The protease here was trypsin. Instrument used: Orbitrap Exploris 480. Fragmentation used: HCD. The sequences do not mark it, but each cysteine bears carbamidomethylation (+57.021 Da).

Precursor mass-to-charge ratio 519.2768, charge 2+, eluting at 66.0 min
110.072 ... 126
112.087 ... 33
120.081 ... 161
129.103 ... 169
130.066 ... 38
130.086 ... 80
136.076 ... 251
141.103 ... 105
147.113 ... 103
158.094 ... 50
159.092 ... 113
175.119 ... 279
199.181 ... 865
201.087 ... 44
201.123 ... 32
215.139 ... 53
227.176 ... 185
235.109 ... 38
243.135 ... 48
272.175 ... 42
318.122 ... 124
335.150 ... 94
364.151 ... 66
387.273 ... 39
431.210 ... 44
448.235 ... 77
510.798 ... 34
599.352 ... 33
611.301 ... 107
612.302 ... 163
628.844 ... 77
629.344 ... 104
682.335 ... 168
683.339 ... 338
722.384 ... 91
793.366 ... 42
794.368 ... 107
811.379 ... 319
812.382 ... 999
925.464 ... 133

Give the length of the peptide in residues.
The peptide has 8 residues.

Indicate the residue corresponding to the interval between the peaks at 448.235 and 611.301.
Spacing 163.066 -> tyrosine (Y), residue mass 163.063.

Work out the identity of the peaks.
* 175.119 = y1 +R
* 335.150 = y2 +C
* 448.235 = y3 +I
* 611.301 = y4 +Y
* 682.335 = y5 +A
* 811.379 = y6 +E
* 227.176 = b2 +LI
* 158.094 = y1-NH3
* 318.122 = y2-NH3
* 431.210 = y3-NH3
* 793.366 = y6-H2O
* 199.181 = a2
* 201.087 = EA internal
* 215.139 = IE-CO internal
* 235.109 = AY internal
* 243.135 = IE internal
* 364.151 = EAY internal
* 112.087 = imm R-NH3
* 136.076 = imm Y

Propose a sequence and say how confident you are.
LIEAYICR
Match confidence: 0.99

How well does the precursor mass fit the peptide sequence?
We calculate m/z 519.2761, so the error is +1.4 ppm.

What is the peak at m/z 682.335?
The peak at m/z 682.335 is y5: the last 5 residues (AYICR), charge 1+.

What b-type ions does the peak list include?
b2.